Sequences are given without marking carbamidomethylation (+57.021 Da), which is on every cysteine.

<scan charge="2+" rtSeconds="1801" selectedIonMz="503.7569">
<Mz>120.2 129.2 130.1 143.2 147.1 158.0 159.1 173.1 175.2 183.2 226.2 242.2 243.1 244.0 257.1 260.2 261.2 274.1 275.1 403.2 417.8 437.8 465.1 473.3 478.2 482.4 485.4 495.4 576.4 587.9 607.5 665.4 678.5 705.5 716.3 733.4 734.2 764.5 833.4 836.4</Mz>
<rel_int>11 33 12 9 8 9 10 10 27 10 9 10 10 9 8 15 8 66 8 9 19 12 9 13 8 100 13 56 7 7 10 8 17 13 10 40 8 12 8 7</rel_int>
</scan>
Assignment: (+43.01)-ERAGFEVR 0.75; something else 0.25
Labelled peaks:
120.2 imm. F
173.1 b1
175.2 y1
274.1 y2
403.2 y3
417.8 y7^2
576.4 a5
607.5 y5
678.5 y6
716.3 b6-17
733.4 b6
734.2 b6 13C

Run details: Species of origin: Methylorubrum extorquens PA1. The sample: strain: PA1; material: bacterial cells. Enzymatic digestion was performed using trypsin. Note that the data were acquired on Orbitrap Fusion with HCD fragmentation. Fragments were measured at unit resolution, so match them within 0.5 m/z.